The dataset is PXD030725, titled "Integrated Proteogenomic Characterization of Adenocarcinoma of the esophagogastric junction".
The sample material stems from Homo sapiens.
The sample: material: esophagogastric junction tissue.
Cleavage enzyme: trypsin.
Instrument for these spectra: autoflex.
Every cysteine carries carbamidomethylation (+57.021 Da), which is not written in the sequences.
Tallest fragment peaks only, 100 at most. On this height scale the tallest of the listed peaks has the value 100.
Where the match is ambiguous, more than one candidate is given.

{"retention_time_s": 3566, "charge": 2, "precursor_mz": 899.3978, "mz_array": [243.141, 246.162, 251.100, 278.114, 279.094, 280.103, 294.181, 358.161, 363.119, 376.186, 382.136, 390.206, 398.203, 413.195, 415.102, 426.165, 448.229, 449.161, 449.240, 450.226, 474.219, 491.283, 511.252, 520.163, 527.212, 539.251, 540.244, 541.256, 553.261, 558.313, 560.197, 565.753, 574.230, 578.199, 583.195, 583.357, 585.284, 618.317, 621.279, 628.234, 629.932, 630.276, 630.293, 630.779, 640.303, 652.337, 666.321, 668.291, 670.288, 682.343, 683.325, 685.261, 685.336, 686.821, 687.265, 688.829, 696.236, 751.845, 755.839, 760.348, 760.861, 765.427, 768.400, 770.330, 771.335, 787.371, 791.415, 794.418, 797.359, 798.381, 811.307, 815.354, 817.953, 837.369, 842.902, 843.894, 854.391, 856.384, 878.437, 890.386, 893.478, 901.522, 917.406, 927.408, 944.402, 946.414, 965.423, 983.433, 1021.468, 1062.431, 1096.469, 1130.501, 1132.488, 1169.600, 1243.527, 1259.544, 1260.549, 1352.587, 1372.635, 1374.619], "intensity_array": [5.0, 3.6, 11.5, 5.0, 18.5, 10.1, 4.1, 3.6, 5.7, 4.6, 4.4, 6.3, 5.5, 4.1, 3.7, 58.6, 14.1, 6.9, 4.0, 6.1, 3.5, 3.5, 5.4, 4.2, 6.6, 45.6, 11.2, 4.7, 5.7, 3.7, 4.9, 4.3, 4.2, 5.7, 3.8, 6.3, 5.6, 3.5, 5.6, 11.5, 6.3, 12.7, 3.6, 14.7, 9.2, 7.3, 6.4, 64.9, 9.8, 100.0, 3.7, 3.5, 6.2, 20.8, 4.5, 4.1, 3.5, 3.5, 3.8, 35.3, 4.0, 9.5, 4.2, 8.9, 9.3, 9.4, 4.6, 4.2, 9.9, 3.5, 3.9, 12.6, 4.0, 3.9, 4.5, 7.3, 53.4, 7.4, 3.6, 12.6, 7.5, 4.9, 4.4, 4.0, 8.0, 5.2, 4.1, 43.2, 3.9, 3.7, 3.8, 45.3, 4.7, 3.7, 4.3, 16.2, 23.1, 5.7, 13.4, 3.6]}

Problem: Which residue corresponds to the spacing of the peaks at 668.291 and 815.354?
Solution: The gap equals 147.063 and corresponds to phenylalanine (F), which has a residue mass of 147.068.

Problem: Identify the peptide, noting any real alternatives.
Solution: DYFLEFEGDPHCLR, probability 99%

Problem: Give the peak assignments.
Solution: 448.23 y3 | 585.28 y4 | 682.34 y5 | 797.36 y6 | 854.39 y7 | 983.43 y8 | 1130.50 y9 | 565.75 y9(2+) | 1259.54 y10 | 630.28 y10(2+) | 1372.64 y11 | 686.82 y11(2+) | 760.35 y12(2+) | 279.09 b2 | 426.17 b3 | 539.25 b4 | 668.29 b5 | 815.35 b6 | 944.40 b7 | 837.37 y7-NH3 | 965.42 y8-H2O | 621.28 y10-H2O(2+) | 751.85 y12-NH3(2+) | 251.10 a2 | 511.25 a4 | 890.39 precursor-H2O(2+) | 553.26 internal YFLE | 630.78 y10(2+) M+1 | 1260.55 y10 M+1

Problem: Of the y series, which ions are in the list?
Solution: y3, y4, y5, y6, y7, y8, y9, y10, y11 and y12.

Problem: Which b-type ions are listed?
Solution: b2, b3, b4, b5, b6 and b7.

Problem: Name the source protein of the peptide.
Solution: Guanine nucleotide-binding protein subunit alpha-13 (GNA13, Q14344), residues 307 to 320.

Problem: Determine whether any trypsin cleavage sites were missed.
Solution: Zero missed sites.